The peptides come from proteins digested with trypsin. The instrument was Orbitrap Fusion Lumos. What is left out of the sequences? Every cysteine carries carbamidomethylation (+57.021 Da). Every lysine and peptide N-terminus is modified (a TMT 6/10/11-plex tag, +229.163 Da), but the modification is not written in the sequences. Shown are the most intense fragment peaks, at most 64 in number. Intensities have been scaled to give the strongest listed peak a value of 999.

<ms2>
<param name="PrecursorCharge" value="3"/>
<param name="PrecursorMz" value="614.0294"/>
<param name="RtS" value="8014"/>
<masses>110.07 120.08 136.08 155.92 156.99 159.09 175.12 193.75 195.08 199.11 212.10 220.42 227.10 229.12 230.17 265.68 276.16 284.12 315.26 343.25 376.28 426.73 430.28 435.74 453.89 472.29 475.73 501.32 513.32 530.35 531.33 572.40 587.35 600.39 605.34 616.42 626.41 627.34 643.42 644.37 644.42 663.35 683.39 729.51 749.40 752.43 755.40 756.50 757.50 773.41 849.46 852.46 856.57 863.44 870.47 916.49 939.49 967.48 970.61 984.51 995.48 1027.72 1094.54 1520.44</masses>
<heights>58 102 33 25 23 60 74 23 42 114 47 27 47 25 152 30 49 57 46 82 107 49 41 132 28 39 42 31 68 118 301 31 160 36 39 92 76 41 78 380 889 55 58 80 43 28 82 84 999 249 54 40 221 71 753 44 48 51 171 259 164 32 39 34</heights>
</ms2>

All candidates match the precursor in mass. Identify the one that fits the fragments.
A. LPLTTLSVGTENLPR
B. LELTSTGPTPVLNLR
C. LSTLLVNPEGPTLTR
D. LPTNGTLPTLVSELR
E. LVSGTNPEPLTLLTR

Option C, LSTLLVNPEGPTLTR. Ion types: b and y; matched: 2 for A, 3 for B, 15 for C, 2 for D and 3 for E.

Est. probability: 0.99
Fragment matches: 175.12 = y1, 199.11 = PT internal, 212.10 = NP internal, 227.10 = PE internal, 230.17 = cleaved tag, 276.16 = y2, 284.12 = PEG internal, 315.26 = a1, 343.25 = b1, 426.73 = y8-H2O^2+, 430.28 = b2, 435.74 = y8^2+, 513.32 = b3-H2O, 531.33 = b3, 587.35 = y5, 616.42 = a4, 626.41 = b4-H2O, 627.34 = y6-NH3, 644.37 = y6, 644.42 = b4, 729.51 = a5, 755.40 = y7-H2O, 757.50 = b5, 773.41 = y7, 852.46 = y8-H2O, 856.57 = b6, 870.47 = y8, 967.48 = y9-NH3, 970.61 = b7, 984.51 = y9